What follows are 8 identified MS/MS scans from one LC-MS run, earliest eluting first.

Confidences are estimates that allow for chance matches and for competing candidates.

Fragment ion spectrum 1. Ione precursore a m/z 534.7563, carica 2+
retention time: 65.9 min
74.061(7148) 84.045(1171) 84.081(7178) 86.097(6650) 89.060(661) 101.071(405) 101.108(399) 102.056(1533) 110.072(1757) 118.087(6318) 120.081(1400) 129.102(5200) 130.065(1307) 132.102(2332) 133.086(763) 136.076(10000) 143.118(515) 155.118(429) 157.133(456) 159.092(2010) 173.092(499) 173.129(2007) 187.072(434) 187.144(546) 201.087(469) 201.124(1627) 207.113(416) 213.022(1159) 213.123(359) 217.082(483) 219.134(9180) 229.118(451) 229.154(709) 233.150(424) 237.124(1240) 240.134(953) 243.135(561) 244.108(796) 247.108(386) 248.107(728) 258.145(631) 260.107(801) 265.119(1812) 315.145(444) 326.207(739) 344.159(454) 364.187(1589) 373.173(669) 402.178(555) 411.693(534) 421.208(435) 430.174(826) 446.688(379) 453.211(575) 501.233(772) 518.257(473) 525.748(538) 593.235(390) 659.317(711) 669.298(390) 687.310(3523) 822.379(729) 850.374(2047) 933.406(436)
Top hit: KEDAGWYTV
How sure: confident
Competing matches: none found
Modified residues: none
Calculated monoisotopic mass: 1067.4924 Da
Precursor error: +5.3 ppm
Matched intensity: 65%
Source protein: Palladin (PALLD, Q8WX93)
Labelled peaks: 136.08 is imm(Y) | 219.13 is y2+ | 84.08 is imm(K-NH3) | 74.06 is imm(T) | 118.09 is y1+ | 687.31 is b6+ | 850.37 is b7+ | 159.09 is imm(W) | 265.12 is internal-YT | 201.12 is y2-H2O+ | 364.19 is y3-H2O+ | 102.06 is imm(E) | 237.12 is internal-YT-CO | 84.05 is imm(E-H2O) | 240.13 is b2-H2O+ | 430.17 is internal-DAGW | 244.11 is internal-GW | 501.23 is b5+ | 822.38 is a7+ | 659.32 is a6+ | 373.17 is b3+ | 258.15 is b2+ | 525.75 is precursor-H2O++ | 344.16 is b6++ | 315.15 is internal-AGW | 933.41 is b8-H2O+ | 187.07 is internal-DA | 101.11 is a1+ | 669.30 is b6-H2O+ | 247.11 is internal-YT-H2O

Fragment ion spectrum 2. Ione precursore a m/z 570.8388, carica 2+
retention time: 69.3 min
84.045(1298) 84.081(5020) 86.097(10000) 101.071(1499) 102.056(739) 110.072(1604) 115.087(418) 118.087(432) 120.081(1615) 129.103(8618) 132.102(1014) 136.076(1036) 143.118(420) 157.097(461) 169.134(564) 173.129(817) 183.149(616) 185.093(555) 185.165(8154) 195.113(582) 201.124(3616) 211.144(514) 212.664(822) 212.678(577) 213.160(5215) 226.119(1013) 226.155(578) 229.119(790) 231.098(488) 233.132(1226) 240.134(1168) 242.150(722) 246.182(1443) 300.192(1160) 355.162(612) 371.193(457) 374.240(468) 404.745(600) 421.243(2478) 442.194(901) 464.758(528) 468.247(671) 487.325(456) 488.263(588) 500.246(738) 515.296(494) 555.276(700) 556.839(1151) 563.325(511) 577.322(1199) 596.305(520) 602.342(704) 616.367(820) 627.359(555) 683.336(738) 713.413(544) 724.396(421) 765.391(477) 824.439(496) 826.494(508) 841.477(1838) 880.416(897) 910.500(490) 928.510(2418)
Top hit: VLSPQELQKV
How sure: confident
Competing matches: none found
Modified residues: none
Calculated monoisotopic mass: 1139.6550 Da
Precursor error: +7.0 ppm
Matched intensity: 62%
Source protein: Armadillo repeat-containing X-linked protein 3 (ARMCX3, Q9UH62)
Labelled peaks: 86.10 is imm(L/I) | 185.17 is a2+ | 213.16 is b2+ | 84.08 is imm(K-NH3) | 201.12 is internal-LS | 421.24 is y7++ | 928.51 is y8+ | 841.48 is y7+ | 101.07 is imm(Q) | 246.18 is y2+ | 84.05 is imm(E-H2O) | 300.19 is b3+ | 226.12 is internal-PQ | 442.19 is internal-SPQE | 616.37 is y5+ | 173.13 is internal-LS-CO | 102.06 is imm(E) | 242.15 is internal-LQ | 468.25 is internal-PQEL | 355.16 is internal-PQE | 185.09 is internal-SP | 464.76 is y8++ | 596.31 is internal-PQELQ | 910.50 is y8-H2O+ | 374.24 is y3+ | 157.10 is internal-SP-CO | 371.19 is internal-QEL | 487.33 is y4+ | 118.09 is y1+ | 724.40 is internal-PQELQK

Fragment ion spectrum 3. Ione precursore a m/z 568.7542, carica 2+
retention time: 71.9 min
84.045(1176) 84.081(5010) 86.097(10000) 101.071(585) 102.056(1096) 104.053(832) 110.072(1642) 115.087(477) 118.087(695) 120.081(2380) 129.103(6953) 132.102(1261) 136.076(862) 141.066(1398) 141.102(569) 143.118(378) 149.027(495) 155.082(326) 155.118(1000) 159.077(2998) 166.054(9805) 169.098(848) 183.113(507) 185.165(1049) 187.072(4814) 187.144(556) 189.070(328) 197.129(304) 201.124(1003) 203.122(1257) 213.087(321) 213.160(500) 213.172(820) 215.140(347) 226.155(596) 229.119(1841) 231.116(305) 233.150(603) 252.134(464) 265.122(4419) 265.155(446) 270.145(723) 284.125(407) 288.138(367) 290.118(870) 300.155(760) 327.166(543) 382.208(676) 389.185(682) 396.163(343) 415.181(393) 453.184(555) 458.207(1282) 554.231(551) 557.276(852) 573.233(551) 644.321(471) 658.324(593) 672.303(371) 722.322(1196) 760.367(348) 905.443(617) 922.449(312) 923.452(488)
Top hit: GEIDPATGMVM[Oxidation]
How sure: confident
Competing matches: none found
Modified residues: oxidation on M11
Calculated monoisotopic mass: 1135.4889 Da
Precursor error: +4.3 ppm
Matched intensity: 61%
Source protein: 6-pyruvoyl tetrahydrobiopterin synthase (PTS, Q03393)
Labelled peaks: 86.10 is imm(L/I) | 166.05 is y1+ | 187.07 is b2+ | 265.12 is y2+ | 159.08 is a2+ | 229.12 is internal-ID | 458.21 is internal-PATGM | 203.12 is internal-MV-CO | 722.32 is y7+ | 84.05 is imm(E-H2O) | 102.06 is imm(E) | 201.12 is y2-CH4SO+ | 290.12 is internal-TGM | 557.28 is internal-PATGMV | 169.10 is internal-PA | 104.05 is imm(M) | 300.16 is b3+ | 270.15 is internal-PAT | 389.19 is y4-CH4SO+ | 658.32 is y7-CH4SO+ | 141.10 is internal-PA-CO | 453.18 is y4+ | 554.23 is y5+ | 327.17 is internal-PATG | 252.13 is internal-PAT-H2O | 284.13 is internal-DPA | 415.18 is b4+ | 288.14 is internal-GMV | 396.16 is y3+ | 189.07 is internal-GM | 213.09 is internal-DP | 231.12 is internal-MV

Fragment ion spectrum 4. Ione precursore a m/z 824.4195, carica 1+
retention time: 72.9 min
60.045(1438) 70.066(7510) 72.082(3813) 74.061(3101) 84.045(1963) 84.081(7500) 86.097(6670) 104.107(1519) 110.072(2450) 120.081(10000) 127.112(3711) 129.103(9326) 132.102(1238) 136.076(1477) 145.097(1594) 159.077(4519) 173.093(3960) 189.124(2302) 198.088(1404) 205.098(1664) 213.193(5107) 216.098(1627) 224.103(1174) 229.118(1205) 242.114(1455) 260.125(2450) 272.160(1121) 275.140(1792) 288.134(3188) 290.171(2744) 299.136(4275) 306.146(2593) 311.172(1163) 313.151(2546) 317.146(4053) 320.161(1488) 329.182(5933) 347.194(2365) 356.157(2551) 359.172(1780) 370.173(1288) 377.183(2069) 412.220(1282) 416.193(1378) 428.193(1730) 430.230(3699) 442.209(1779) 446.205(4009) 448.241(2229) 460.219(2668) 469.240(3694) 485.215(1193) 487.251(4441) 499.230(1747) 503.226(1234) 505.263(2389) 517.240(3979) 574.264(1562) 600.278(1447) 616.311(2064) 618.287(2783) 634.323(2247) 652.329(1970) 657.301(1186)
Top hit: TAFGTGTGL
How sure: confident
Competing matches: none found
Modified residues: none
Calculated monoisotopic mass: 823.4076 Da
Precursor error: +5.6 ppm
Matched intensity: 49%
Source protein: Nuclear pore complex protein Nup98-Nup96 (NUP98, P52948)
Labelled peaks: 120.08 is imm(F) | 86.10 is imm(L/I) | 329.18 is y4-H2O+ | 487.25 is y6-H2O+ | 317.15 is internal-GTGT | 517.24 is b6-H2O+ | 173.09 is b2+ | 430.23 is y5-H2O+ | 288.13 is internal-FGT-H2O | 74.06 is a1+ | 618.29 is b7-H2O+ | 290.17 is y3+ | 460.22 is b5-H2O+ | 306.15 is internal-FGT | 260.13 is internal-TGT | 505.26 is y6+ | 347.19 is y4+ | 189.12 is y2+ | 634.32 is y7-H2O+ | 448.24 is y5+ | 377.18 is b4+ | 652.33 is y7+ | 359.17 is b4-H2O+ | 216.10 is internal-GTG | 145.10 is a2+ | 320.16 is b3+ | 242.11 is internal-TGT-H2O | 198.09 is internal-GTG-H2O | 132.10 is y1+ | 272.16 is y3-H2O+

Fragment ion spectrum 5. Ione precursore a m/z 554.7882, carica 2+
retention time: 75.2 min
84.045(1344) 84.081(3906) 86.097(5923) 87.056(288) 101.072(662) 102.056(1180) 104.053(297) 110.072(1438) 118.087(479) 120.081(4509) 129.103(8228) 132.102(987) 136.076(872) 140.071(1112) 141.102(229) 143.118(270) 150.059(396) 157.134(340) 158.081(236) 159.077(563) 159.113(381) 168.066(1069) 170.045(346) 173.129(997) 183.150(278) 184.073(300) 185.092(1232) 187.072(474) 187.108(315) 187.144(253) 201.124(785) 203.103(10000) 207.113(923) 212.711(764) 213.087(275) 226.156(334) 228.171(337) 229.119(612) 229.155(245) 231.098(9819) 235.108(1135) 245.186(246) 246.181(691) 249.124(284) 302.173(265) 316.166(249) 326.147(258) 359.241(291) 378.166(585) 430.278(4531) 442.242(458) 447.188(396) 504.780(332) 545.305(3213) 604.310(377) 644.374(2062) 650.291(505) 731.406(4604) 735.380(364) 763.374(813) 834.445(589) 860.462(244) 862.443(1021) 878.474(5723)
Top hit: TEFSVDARAL
How sure: confident
Competing matches: none found
Modified residues: none
Calculated monoisotopic mass: 1107.5560 Da
Precursor error: +5.2 ppm
Matched intensity: 65%
Source protein: Filamin-A (FLNA, P21333)
Labelled peaks: 203.10 is a2+ | 231.10 is b2+ | 86.10 is imm(L/I) | 878.47 is y8+ | 731.41 is y7+ | 430.28 is y4+ | 120.08 is imm(F) | 545.31 is y5+ | 644.37 is y6+ | 84.05 is imm(E-H2O) | 102.06 is imm(E) | 235.11 is internal-FS | 132.10 is y1+ | 207.11 is internal-FS-CO | 378.17 is b3+ | 159.08 is internal-DA-CO | 187.07 is internal-DA | 442.24 is internal-VDAR | 447.19 is b4-H2O+ | 159.11 is internal-SV-CO | 187.11 is internal-SV | 359.24 is y3+ | 213.09 is b2-H2O+ | 860.46 is y8-H2O+

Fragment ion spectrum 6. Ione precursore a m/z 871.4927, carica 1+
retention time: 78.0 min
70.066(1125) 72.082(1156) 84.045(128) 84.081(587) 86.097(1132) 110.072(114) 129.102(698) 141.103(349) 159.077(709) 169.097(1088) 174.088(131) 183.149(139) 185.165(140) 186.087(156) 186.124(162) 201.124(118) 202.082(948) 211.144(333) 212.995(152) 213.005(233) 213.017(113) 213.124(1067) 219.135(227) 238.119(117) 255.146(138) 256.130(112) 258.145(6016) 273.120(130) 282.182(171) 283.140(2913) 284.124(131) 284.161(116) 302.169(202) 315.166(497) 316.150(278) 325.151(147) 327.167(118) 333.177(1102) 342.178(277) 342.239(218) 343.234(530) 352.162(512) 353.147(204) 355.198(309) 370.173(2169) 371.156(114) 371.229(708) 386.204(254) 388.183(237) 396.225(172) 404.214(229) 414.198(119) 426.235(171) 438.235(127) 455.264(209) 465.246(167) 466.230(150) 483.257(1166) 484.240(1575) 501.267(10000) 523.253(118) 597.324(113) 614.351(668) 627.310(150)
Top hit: SAVIPANSL
How sure: confident
Competing matches: none found
Modified residues: none
Calculated monoisotopic mass: 870.4811 Da
Precursor error: +5.0 ppm
Matched intensity: 82%
Source protein: Sal-like protein 1 (SALL1, Q9NSC2)
Labelled peaks: 501.27 is y5+ | 258.15 is b3+ | 283.14 is internal-PAN | 370.17 is internal-PANS | 484.24 is y5-NH3+ | 483.26 is y5-H2O+ | 72.08 is imm(V) | 86.10 is imm(L/I) | 70.07 is imm(P) | 333.18 is y3+ | 169.10 is internal-PA | 202.08 is internal-NS | 159.08 is b2+ | 371.23 is b4+ | 614.35 is y6+ | 343.23 is a4+ | 315.17 is y3-H2O+ | 141.10 is internal-PA-CO | 211.14 is internal-IP | 386.20 is y4-H2O+ | 404.21 is y4+ | 219.14 is y2+ | 396.23 is internal-IPAN | 282.18 is internal-IPA | 186.09 is internal-AN | 183.15 is internal-IP-CO | 174.09 is internal-NS-CO | 273.12 is internal-ANS | 201.12 is y2-H2O+ | 597.32 is y6-NH3+

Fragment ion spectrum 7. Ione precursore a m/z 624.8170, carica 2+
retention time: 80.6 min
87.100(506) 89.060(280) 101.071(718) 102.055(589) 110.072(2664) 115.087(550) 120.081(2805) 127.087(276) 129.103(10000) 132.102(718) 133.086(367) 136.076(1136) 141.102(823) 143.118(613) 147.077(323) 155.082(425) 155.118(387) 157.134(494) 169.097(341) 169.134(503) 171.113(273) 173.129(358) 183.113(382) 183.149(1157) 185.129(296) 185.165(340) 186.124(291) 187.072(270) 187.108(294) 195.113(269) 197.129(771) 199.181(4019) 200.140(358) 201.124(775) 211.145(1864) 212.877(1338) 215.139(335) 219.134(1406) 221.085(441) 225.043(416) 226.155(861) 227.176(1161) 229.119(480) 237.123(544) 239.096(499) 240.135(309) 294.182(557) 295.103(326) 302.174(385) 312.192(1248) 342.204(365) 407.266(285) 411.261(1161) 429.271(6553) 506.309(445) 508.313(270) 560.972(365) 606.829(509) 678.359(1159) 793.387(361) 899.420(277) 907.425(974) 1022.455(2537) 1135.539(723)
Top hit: ILDNDGDRLFA
How sure: confident
Competing matches: none found
Modified residues: none
Calculated monoisotopic mass: 1247.6146 Da
Precursor error: +3.9 ppm
Matched intensity: 25%
Source protein: Coatomer subunit zeta-1 (COPZ1, P61923)
Labelled peaks: 199.18 is a2+ | 120.08 is imm(F) | 1022.46 is y9+ | 227.18 is b2+ | 678.36 is y6+ | 907.43 is y8+ | 1135.54 is y10+ | 237.12 is y2+ | 506.31 is y4+ | 342.20 is b3+ | 793.39 is y7+ | 899.42 is b8+

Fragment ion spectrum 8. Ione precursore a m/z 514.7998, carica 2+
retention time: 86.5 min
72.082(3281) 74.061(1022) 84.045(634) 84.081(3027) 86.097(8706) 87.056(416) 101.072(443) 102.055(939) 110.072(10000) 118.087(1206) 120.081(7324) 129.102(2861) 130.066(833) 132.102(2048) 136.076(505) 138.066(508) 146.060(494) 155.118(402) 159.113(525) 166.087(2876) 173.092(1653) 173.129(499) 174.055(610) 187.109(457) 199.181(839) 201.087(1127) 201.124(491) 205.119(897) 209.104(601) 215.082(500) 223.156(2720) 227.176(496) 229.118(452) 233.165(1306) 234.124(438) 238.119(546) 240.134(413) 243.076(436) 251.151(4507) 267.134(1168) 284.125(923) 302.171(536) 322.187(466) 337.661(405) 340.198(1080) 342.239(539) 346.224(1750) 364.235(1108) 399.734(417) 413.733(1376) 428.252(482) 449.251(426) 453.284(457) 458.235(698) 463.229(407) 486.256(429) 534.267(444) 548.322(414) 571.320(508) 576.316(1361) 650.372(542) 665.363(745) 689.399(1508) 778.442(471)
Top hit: HLLPDLHAL
How sure: confident
Competing matches: none found
Modified residues: none
Calculated monoisotopic mass: 1027.5815 Da
Precursor error: +3.5 ppm
Matched intensity: 50%
Source protein: NHL repeat-containing protein 2 (NHLRC2, Q8NBF2)
Labelled peaks: 110.07 is imm(H) | 86.10 is imm(L/I) | 251.15 is b2+ | 223.16 is a2+ | 132.10 is y1+ | 346.22 is b3-H2O+ | 689.40 is b6+ | 413.73 is b7++ | 576.32 is b5+ | 364.24 is b3+ | 340.20 is y3+ | 199.18 is internal-LL-CO | 665.36 is y6+ | 209.10 is internal-HA | 227.18 is internal-LL | 201.12 is internal-DL-CO | 778.44 is y7+ | 322.19 is y3-H2O+ | 453.28 is y4+ | 229.12 is internal-DL | 534.27 is internal-PDLHA | 449.25 is b8++ | 548.32 is a5+ | 463.23 is internal-PDLH

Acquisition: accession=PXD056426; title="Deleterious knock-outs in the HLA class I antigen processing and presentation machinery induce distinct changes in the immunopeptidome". Species of origin: Homo sapiens. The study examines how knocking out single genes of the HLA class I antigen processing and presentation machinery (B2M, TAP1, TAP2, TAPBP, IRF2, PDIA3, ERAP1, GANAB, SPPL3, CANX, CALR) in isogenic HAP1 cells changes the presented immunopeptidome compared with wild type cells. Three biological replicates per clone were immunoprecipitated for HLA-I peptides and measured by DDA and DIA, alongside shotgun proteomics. Recorded for this sample: strain: HAP1; material: cultured cells; extract: HLA class I immunopeptides (W6/32 immunoprecipitation). No protease step here; the peptides were measured undigested. The peptide ions were fragmented by HCD; the mass spectrometer was Q Exactive HF.